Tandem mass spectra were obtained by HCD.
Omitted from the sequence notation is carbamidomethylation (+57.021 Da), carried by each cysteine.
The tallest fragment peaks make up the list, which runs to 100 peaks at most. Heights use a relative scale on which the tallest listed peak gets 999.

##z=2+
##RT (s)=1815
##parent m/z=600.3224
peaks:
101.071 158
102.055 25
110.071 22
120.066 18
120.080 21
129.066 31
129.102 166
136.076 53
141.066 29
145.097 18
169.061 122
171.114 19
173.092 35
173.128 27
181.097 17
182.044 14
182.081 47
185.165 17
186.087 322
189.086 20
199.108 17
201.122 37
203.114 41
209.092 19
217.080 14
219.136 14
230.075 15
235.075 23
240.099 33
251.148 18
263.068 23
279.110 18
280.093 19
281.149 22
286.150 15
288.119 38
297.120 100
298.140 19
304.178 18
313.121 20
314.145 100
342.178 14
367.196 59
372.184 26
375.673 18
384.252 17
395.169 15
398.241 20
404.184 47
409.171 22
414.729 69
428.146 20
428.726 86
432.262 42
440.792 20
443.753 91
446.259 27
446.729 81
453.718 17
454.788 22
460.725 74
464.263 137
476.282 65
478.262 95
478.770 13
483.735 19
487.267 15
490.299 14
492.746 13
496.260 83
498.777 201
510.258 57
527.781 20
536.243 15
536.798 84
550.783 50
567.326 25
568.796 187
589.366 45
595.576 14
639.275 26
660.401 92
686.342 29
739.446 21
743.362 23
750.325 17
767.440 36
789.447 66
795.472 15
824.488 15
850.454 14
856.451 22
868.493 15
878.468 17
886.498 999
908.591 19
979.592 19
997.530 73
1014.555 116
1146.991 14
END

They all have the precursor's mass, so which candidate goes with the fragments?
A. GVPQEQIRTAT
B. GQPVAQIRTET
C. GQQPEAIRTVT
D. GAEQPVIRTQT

(C)

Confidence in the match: 99%
Peak annotations: [(101.071, "imm. Q"), (102.055, "y1-H2O"), (120.066, "y1"), (169.061, "b2-NH3"), (186.087, "b2"), (201.122, "y2-H2O"), (219.136, "y2"), (286.150, "a3"), (297.120, "b3-NH3"), (298.140, "int(PEA)"), (314.145, "b3"), (443.753, "y8++"), (476.282, "y4"), (498.777, "y9-H2O++"), (567.326, "int(PEAIR)"), (589.366, "y5"), (660.401, "y6"), (789.447, "y7"), (868.493, "y8-H2O"), (886.498, "y8"), (997.530, "y9-NH3"), (1014.555, "y9")]